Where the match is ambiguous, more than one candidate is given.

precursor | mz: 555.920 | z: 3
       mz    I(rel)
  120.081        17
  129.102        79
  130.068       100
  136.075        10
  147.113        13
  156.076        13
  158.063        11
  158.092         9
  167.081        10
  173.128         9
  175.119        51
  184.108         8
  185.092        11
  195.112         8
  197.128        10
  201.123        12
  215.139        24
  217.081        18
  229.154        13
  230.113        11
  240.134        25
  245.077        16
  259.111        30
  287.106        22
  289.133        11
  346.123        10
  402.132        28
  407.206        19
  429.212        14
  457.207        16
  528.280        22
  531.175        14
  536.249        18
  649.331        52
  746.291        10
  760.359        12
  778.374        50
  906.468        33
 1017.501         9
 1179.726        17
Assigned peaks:
  130.068 a1+
  158.063 b1+
  158.092 y1-NH3+
  175.119 y1+
  217.081 internal ED-CO
  230.113 internal TQ
  245.077 internal ED
  259.111 a2+
  287.106 b2+
  289.133 y2-NH3+
  346.123 internal DET
  402.132 b3+
  407.206 y3+
  531.175 b4+
  536.249 y4+
  649.331 y5+
  760.359 y6-H2O+
  778.374 y6+
  906.468 y7+
  1017.501 y8-NH3+
Best candidate: [Delta:H(2)C(2)]-MEDETQKELETMR, probability 0.90
Theoretical neutral mass: 1664.7386 Da
Intensity explained: 61%
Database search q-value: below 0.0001
Protein: Phosphatidylinositol transfer protein beta isoform (PITPNB, P48739)
Residues: 246-258
Neutral mass: 1664.738 Da
Order not shown by the fragments: T5-Q6, T11-M12

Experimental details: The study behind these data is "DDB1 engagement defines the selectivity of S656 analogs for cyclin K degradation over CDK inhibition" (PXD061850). Sampled organism(s): Homo sapiens. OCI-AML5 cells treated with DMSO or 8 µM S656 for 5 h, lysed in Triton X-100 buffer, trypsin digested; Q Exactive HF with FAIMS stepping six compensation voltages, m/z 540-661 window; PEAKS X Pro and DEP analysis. Sample conditions: strain: OCI-AML5; material: cells. Protease: trypsin. The fragmentation method was HCD, and the measurements were made on Q Exactive HF.